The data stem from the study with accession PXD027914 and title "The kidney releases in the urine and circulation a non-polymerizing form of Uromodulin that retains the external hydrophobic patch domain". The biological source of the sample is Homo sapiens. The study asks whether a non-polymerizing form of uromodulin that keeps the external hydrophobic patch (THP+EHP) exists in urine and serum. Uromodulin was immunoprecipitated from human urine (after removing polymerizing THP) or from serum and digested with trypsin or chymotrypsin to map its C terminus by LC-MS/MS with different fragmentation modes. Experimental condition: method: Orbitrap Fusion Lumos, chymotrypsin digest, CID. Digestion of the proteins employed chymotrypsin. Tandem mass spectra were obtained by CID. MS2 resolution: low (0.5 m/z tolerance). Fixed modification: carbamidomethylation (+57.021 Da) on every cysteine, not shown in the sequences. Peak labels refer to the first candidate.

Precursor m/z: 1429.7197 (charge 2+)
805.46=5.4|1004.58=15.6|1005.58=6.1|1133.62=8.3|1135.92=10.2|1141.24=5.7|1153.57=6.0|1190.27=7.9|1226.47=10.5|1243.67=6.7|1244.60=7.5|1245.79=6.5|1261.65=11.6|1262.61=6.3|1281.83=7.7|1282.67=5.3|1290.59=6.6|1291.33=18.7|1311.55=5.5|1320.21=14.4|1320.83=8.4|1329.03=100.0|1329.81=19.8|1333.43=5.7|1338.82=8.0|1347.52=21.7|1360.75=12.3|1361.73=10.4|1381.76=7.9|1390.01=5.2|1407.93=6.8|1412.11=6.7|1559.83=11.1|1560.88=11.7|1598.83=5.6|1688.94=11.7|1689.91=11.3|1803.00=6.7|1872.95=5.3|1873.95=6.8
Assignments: 805.46 = y7+, 1004.58 = y9+ +AQ, 1133.62 = y10+ +E, 1261.65 = y11+ +Q, 1360.75 = y12+ +V, 1559.83 = y14+ +KA, 1688.94 = y15+ +E, 1872.95 = y17+ +AI, 1135.92 = y22++, 1329.03 = y26++, 1141.24 = b23++, 1226.47 = b25++ +GI, 1347.52 = b27++ +EI, 1243.67 = y11-H2O+, 1244.60 = y11-NH3+, 1291.33 = y25-H2O++, 1153.57 = b13-NH3+, 1005.58 = y9+ isotope, 1245.79 = y11-NH3+ isotope, 1262.61 = y11+ isotope, 1361.73 = y12+ isotope, 1560.88 = y14+ isotope, 1689.91 = y15+ isotope, 1873.95 = y17+ isotope
Possible sequences:
1) SDGNSQGATPAAIEKAVQEAQRAGIEIF [99%]
Chemical formula: C121H196N36O44 | Share of listed intensity explained: 72%